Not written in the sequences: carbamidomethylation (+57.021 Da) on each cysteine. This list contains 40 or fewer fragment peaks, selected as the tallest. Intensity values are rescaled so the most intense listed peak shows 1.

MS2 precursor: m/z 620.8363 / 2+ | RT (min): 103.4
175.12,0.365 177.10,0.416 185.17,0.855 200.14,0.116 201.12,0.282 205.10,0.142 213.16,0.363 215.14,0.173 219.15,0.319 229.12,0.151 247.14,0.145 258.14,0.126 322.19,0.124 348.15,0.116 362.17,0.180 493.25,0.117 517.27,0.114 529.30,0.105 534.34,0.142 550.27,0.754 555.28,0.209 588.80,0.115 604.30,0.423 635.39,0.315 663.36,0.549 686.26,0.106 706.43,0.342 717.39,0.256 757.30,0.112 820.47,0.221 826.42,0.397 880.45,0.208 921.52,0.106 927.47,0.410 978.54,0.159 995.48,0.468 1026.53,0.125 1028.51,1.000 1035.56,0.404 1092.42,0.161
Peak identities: 175.12: y1 | 177.10: internal GF-CO | 185.17: a2 | 205.10: internal GF | 213.16: b2 | 215.14: internal IT | 493.25: y5 | 550.27: y6 | 663.36: y7 | 826.42: y8 | 927.47: y9 | 1028.51: y10
Candidates, best first:
1. VITTYLGGGFGR: confident
PTMs: none | Formula: C57H89N15O16 | Calculated monoisotopic mass: 1239.6612 Da | Precursor mass error: -2.5 ppm | Share of listed intensity explained: 50% | Bond coverage: 7 of 11 | Neutral mass: 1239.658 Da | Order not fixed by the main ion series: V1-I2, G8-G11

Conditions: Derived from Aquifex aeolicus. Sample conditions: strain: VF5; material: cells; medium: SME mineral medium with thiosulfate under H2/CO2; time: late exponential phase; extract: total protein extract (5% SDS), S-Trap digestion. Proteins were subjected to digestion with trypsin. Tandem mass spectra were obtained on Q Exactive by means of HCD fragmentation.